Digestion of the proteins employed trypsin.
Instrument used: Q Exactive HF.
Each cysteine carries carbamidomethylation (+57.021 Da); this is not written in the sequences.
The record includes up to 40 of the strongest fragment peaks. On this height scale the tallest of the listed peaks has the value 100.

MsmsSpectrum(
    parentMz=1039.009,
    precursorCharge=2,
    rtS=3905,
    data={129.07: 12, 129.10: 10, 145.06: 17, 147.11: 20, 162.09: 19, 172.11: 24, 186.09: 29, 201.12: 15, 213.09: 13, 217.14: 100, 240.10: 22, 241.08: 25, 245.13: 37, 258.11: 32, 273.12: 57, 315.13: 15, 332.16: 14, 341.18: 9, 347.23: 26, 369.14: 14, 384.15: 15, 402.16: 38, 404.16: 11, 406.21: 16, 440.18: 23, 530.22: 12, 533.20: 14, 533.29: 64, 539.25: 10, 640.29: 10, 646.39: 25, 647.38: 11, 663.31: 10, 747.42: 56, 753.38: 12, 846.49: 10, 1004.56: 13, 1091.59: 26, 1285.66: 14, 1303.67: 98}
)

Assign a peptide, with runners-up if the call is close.
1. MISGQEQPDSGTVTLGETVK - high

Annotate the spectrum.
  129.10 y1-18
  145.06 internal SG
  147.11 y1
  186.09 internal GQ
  201.12 internal IS
  213.09 internal PD
  217.14 a2
  240.10 internal QE-18
  245.13 b2
  258.11 internal QE
  273.12 internal SGQ
  315.13 internal GQE
  332.16 b3
  347.23 y3
  402.16 internal SGQE
  533.29 y5
  747.42 y7
  846.49 y8
  1004.56 y10
  1091.59 y11
  1285.66 y13-18
  1303.67 y13

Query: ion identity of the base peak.
m/z 217.14, ion a2, the first 2 residues (MI), charge 1+, minus CO.

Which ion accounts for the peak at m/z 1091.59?
What appears at m/z 1091.59 is y11, namely the last 11 residues (SGTVTLGETVK), charge 1+.

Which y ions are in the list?
y1, y3, y5, y7, y8, y10, y11 and y13.

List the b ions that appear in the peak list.
b2 and b3.